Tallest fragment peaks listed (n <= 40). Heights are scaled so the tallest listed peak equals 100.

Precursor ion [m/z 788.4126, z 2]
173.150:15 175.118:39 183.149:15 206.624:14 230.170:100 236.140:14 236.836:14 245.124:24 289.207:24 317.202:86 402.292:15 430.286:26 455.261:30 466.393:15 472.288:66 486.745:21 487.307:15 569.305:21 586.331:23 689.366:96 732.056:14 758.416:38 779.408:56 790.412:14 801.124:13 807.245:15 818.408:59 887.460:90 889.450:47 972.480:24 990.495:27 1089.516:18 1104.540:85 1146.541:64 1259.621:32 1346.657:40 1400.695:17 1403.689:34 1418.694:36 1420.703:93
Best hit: [TMT6plex]-SLGSDEATNPISR
Assignment confidence: firm, 99%
PTMs: a TMT 6/10/11-plex tag on the N-terminus
Elemental formula: C62[13C]4H111N18[15N]O25
Calculated mass: 1574.8103 Da
Cleavages seen: 9 of 12
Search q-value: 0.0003
From protein: Nuclear FMR1 interacting protein 2 (NUFIP2, A0A8C0Z5C0)
Residues: 116-128
Protein's organism: Canis lupus
Precursor neutral mass: 1574.811 Da
Order not shown by the fragments: S4-D5, P10-S12
Fragment matches: intact tag (230.170), b5 (689.366), y8 (887.460), b1 (317.202), b9 (1104.540), y4 (472.288), y11 (1146.541), b6 (818.408), prec-H2O^2 (779.408), b7 (889.450), y1 (175.118), y7 (758.416), y12 (1259.621), y4-NH3 (455.261), b8 (990.495), b2 (430.286), a1 (289.207), y2-NH3 (245.124), b8-H2O (972.480), y5 (586.331), y5-NH3 (569.305), y10 (1089.516), b3 (487.307), a2 (402.292), a6 (790.412)

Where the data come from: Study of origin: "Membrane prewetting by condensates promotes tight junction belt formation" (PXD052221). The sample derives from Canis lupus familiaris. Experimental condition: strain: MDCK-II. enzyme=trypsin. The mass spectrometer used for acquisition was Orbitrap Fusion Lumos.